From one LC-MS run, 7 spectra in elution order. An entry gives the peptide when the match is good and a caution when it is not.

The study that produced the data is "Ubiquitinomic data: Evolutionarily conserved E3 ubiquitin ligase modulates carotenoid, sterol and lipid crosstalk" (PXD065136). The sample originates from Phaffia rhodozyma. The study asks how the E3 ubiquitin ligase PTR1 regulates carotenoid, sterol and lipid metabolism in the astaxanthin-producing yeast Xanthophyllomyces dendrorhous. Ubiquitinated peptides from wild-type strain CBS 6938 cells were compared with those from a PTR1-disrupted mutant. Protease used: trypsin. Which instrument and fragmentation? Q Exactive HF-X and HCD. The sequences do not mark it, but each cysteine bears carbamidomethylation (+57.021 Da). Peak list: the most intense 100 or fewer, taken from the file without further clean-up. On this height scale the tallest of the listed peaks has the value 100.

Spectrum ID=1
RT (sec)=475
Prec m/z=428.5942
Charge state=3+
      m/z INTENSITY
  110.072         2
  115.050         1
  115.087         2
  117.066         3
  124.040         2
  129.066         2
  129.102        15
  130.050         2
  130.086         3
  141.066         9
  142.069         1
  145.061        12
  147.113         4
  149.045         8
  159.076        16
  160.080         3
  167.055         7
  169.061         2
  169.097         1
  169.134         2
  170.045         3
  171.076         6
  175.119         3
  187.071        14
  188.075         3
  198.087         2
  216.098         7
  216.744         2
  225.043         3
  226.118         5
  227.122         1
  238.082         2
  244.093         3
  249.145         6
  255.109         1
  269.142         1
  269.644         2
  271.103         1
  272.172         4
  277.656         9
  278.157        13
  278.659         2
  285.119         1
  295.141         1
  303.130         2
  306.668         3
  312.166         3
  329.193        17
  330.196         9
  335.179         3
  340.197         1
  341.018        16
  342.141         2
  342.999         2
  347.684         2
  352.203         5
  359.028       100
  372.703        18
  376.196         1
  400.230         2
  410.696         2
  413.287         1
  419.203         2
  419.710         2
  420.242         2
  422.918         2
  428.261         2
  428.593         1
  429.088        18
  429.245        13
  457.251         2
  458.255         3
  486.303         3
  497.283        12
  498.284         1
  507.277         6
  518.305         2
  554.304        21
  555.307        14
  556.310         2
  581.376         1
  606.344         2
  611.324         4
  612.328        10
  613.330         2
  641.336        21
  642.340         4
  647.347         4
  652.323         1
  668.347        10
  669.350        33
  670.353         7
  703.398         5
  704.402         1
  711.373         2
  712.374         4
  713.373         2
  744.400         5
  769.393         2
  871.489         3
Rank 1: KGVKPAPVSTTAK (strong, 90%)
Theoretical neutral mass: 1282.7609 Da; Bond coverage: 6 of 12; Protein: Uncharacterized protein CLU1/cluA/TIF31 involved in mitochondrial morphology/distribution, also found associated with eIF-3 (A0A0F7SHE6); Organism: Phaffia rhodozyma; Order not fixed by the main ion series: K1-K4, P5-A6, T10-A12
Assignments: 129.102 (y(1)-H2O) | 130.086 (y(1)-NH3) | 147.113 (y(1)) | 169.097 (b(2)-NH3) | 352.203 (y(7)^2) | 413.287 (b(4)) | 420.242 (y(4)) | 422.918 (precursor-NH3^3) | 428.593 (precursor^3) | 507.277 (y(5)) | 581.376 (b(6)) | 606.344 (y(6)) | 703.398 (y(7)) | 704.402 (y(7) isotope) | 871.489 (y(9))

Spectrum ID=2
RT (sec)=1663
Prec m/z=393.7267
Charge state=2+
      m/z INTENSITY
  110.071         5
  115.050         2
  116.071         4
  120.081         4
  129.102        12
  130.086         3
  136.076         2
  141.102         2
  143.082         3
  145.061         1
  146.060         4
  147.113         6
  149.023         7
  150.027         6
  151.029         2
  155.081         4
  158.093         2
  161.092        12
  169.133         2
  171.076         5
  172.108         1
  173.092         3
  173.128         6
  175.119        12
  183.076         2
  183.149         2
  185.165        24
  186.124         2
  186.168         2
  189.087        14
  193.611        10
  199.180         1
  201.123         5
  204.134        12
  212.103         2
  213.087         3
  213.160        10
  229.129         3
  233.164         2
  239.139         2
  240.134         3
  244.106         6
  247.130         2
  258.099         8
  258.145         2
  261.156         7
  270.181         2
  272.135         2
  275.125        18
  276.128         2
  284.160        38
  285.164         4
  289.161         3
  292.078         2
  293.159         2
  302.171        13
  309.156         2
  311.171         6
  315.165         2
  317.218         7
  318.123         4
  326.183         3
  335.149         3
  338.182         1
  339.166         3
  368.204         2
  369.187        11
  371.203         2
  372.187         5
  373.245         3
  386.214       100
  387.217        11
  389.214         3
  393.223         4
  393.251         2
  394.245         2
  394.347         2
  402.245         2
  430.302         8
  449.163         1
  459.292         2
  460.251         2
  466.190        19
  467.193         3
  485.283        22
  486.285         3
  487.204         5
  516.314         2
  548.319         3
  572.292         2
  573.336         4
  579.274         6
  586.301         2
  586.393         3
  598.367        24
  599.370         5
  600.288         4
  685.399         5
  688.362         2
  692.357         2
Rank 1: TSLVPGGR (very strong, 99%)
Theoretical neutral mass: 785.4396 Da; Bond coverage: 6 of 7; Protein: Pre-mRNA-splicing factor RSE1 (A0A0F7SUP8); Organism: Phaffia rhodozyma; Order not fixed by the main ion series: none
Assignments: 115.050 (GG internal) | 155.081 (PG internal) | 158.093 (y(1)-NH3) | 161.092 (a(2)) | 171.076 (b(2)-H2O) | 173.128 (SL-CO internal) | 175.119 (y(1)) | 185.165 (LV-CO internal) | 186.168 (LV-CO internal isotope) | 189.087 (b(2)) | 193.611 (y(4)^2) | 201.123 (SL internal) | 212.103 (PGG internal) | 213.160 (LV internal) | 272.135 (y(3)-NH3) | 284.160 (b(3)-H2O) | 285.164 (b(3)-H2O isotope) | 289.161 (y(3)) | 302.171 (b(3)) | 311.171 (VPGG internal) | 368.204 (y(4)-H2O) | 369.187 (y(4)-NH3) | 386.214 (y(4)) | 387.217 (y(4) isotope) | 485.283 (y(5)) | 486.285 (y(5) isotope) | 598.367 (y(6)) | 599.370 (y(6) isotope) | 685.399 (y(7))
Likely also present: HHPDLIMCR [z=3] - 275.125 (b(2)) | 335.149 (y(2)) | 466.190 (y(3)) | 487.204 (b(4)) | 579.274 (y(4)) | 600.288 (b(5)) | 692.357 (y(5))

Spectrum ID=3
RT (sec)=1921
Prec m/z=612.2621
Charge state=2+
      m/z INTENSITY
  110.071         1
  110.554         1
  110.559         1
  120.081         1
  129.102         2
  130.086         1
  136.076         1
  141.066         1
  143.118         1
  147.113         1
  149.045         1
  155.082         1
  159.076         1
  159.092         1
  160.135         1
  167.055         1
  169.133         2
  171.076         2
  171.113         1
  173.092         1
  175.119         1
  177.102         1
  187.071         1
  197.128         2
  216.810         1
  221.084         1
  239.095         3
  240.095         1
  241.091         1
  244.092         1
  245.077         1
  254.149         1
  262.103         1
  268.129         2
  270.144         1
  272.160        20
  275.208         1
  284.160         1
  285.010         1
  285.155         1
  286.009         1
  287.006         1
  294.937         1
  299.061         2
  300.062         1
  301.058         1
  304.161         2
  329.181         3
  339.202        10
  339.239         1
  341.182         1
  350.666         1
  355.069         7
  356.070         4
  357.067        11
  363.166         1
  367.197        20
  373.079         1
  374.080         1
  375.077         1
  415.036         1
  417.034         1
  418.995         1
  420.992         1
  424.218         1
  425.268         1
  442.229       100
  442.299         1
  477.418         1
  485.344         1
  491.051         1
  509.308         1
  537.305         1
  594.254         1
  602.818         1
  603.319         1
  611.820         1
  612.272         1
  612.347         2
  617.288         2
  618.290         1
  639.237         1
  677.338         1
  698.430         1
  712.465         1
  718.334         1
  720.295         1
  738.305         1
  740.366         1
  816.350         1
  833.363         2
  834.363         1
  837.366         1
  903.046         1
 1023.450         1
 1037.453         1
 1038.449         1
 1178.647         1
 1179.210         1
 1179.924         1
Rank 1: GEGFDTPTDER (strong, 90%)
Theoretical neutral mass: 1222.5102 Da; Bond coverage: 7 of 10; Protein: Peptide-methionine (R)-S-oxide reductase (A0A0F7SS14); Organism: Phaffia rhodozyma; Order not fixed by the main ion series: G1-E2, P7-D9
Assignments: 120.081 (F immonium) | 159.076 (a(2)) | 175.119 (y(1)) | 187.071 (b(2)) | 244.092 (b(3)) | 304.161 (y(2)) | 350.666 (y(6)-H2O^2) | 617.288 (y(5)) | 618.290 (y(5) isotope) | 718.334 (y(6)) | 833.363 (y(7)) | 834.363 (y(7) isotope) | 1037.453 (y(9)) | 1038.449 (y(9) isotope)

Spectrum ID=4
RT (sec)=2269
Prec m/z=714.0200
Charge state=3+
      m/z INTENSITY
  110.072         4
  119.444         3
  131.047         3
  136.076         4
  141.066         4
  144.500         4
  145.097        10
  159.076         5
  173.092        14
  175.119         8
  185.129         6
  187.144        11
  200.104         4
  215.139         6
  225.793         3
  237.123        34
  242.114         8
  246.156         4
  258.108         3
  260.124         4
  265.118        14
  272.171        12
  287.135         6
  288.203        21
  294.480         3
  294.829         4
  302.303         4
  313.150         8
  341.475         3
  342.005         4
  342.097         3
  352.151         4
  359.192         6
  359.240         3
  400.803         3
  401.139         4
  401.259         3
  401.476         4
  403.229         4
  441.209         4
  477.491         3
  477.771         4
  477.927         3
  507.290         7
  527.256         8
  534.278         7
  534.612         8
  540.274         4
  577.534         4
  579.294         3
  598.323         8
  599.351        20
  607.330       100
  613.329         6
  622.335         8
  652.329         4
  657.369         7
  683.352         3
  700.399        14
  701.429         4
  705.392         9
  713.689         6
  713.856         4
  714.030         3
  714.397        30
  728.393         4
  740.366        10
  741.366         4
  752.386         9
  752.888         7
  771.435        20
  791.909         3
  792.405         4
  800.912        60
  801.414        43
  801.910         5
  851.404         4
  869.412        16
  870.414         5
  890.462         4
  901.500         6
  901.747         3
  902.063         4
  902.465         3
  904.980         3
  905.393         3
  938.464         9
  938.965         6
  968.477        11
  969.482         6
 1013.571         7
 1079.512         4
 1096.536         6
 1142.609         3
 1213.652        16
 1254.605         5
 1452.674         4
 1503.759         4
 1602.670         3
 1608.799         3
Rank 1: TYSSTPPTSTQVHQELHAR (strong, 90%)
Theoretical neutral mass: 2139.0345 Da; Bond coverage: 7 of 18; Protein: Protein tyrosine phosphatase, contains fn3 domain (A0A0F7SL12); Organism: Phaffia rhodozyma; Order not fixed by the main ion series: T1-Y2, S4-T5, P7-V12, H13-H17
Assignments: 110.072 (H immonium) | 136.076 (Y immonium) | 175.119 (y(1)) | 237.123 (a(2)) | 246.156 (y(2)) | 265.118 (b(2)) | 352.151 (b(3)) | 607.330 (y(5)-H2O) | 752.386 (y(13)^2) | 752.888 (y(13)^2 isotope) | 791.909 (y(14)-H2O^2) | 792.405 (y(14)-NH3^2) | 800.912 (y(14)^2) | 801.414 (y(14)^2 isotope) | 801.910 (y(14)^2 2nd isotope) | 890.462 (y(7)) | 938.464 (y(17)^2) | 938.965 (y(17)^2 isotope) | 1503.759 (y(13))

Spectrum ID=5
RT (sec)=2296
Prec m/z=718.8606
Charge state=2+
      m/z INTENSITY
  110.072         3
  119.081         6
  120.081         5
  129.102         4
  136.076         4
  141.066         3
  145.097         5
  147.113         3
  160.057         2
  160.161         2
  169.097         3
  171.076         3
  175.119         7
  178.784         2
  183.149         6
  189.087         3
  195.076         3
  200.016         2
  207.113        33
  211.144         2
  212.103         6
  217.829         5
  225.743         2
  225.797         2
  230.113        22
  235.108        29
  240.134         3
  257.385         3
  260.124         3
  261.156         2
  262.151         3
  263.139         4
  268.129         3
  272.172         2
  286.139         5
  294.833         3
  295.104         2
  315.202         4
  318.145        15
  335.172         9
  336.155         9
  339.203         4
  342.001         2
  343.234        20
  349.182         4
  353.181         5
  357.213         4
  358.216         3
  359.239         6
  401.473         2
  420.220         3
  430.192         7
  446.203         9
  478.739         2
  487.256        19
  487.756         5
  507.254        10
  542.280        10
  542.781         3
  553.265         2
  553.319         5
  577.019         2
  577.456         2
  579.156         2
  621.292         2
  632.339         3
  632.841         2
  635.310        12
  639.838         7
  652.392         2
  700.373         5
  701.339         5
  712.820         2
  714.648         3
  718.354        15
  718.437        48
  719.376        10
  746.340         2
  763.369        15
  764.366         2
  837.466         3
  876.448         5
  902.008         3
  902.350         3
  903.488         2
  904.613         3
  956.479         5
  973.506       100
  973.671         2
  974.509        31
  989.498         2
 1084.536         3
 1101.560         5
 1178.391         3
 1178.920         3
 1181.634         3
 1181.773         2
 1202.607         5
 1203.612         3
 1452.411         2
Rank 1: SFTQPIQQSASSR (very strong, 99%)
Theoretical neutral mass: 1435.7056 Da; Bond coverage: 11 of 12; Protein: Lysophosphatidic acid acyltransferase endophilin/SH3GL, involved in synaptic vesicle formation (A0A0F7SV19); Organism: Phaffia rhodozyma; Order not fixed by the main ion series: S1-F2
Assignments: 120.081 (F immonium) | 175.119 (y(1)) | 183.149 (PI-CO internal) | 207.113 (a(2)) | 211.144 (PI internal) | 212.103 (TQ-H2O internal) | 230.113 (TQ internal) | 235.108 (b(2)) | 262.151 (y(2)) | 318.145 (b(3)-H2O) | 336.155 (b(3)) | 339.203 (QPI internal) | 349.182 (y(3)) | 420.220 (y(4)) | 446.203 (b(4)-H2O) | 478.739 (y(9)-NH3^2) | 487.256 (y(9)^2) | 487.756 (y(9)^2 isotope) | 507.254 (y(5)) | 542.280 (y(10)-H2O^2) | 542.781 (y(10)-H2O^2 isotope) | 635.310 (y(6)) | 746.340 (y(7)-NH3) | 763.369 (y(7)) | 764.366 (y(7) isotope) | 876.448 (y(8)) | 956.479 (y(9)-NH3) | 973.506 (y(9)) | 974.509 (y(9) isotope) | 1084.536 (y(10)-NH3) | 1101.560 (y(10)) | 1202.607 (y(11)) | 1203.612 (y(11) isotope)

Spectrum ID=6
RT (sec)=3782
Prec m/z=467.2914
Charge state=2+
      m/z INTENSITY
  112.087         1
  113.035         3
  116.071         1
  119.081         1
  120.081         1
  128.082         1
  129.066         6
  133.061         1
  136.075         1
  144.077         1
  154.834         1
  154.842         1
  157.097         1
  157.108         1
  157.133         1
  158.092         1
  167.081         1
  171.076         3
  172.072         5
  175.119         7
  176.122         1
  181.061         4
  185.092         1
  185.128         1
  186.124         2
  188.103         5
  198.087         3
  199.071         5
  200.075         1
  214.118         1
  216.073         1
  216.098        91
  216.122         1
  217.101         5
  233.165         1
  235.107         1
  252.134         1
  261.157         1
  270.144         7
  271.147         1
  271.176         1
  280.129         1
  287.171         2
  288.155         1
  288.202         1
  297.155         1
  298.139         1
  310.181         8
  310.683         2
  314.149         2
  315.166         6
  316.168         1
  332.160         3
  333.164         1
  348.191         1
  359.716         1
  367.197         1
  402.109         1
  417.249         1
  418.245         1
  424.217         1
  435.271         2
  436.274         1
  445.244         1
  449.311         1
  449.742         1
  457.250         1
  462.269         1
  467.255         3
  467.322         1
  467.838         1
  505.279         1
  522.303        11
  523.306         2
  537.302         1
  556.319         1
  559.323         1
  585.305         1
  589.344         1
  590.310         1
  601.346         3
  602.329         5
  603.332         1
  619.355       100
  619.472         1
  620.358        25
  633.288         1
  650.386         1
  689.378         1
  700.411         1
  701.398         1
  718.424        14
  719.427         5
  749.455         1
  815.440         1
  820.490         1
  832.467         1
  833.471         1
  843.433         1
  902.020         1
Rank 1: LAVLLYNK (weak, 60%)
Assignments: 136.075 (Y immonium) | 157.133 (a(2)) | 185.128 (b(2)) | 261.157 (y(2)) | 424.217 (y(3)) | 537.302 (y(4)) | 650.386 (y(5)) | 749.455 (y(6)) | 820.490 (y(7))

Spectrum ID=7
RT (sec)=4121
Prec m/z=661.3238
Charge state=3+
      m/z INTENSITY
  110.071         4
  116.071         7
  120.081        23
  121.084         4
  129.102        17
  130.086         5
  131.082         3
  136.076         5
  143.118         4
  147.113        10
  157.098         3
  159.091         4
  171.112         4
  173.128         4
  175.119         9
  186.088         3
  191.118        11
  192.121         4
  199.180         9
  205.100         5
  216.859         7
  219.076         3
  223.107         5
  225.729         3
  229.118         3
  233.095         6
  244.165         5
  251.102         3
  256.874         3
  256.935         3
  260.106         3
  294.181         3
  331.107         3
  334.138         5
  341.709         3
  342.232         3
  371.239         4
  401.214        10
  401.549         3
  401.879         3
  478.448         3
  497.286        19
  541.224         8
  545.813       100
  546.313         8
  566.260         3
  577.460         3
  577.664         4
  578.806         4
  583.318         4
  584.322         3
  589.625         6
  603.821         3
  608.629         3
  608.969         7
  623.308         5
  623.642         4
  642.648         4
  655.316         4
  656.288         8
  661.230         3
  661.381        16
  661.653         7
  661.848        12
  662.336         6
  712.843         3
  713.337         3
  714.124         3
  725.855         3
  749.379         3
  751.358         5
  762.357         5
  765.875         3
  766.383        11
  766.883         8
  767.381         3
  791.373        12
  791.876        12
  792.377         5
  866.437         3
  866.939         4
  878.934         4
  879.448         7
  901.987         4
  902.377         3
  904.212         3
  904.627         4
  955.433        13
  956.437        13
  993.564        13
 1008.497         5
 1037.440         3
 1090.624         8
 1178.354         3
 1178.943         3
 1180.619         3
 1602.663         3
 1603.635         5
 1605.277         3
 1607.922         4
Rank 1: TGK[+114.0429]MEDVVEKEEAQFK (very strong, 99%)
Theoretical neutral mass: 1980.9463 Da; Bond coverage: 9 of 15; Protein: Calcium-transporting ATPase (A0A0F7SQ77); Organism: Phaffia rhodozyma; Order not fixed by the main ion series: T1-G2, E5-D6, E11-Q14
Assignments: 120.081 (F immonium) | 121.084 (F immonium isotope) | 129.102 (y(1)-H2O) | 130.086 (y(1)-NH3) | 131.082 (a(2)) | 147.113 (y(1)) | 294.181 (y(2)) | 401.214 (b(3)) | 603.821 (y(10)^2) | 608.629 (y(14)^3) | 608.969 (y(14)^3 isotope) | 655.316 (precursor-H2O^3) | 725.855 (y(12)^2) | 751.358 (y(6)) | 791.373 (y(13)^2) | 791.876 (y(13)^2 isotope) | 792.377 (y(13)^2 2nd isotope) | 879.448 (y(7)) | 1008.497 (y(8))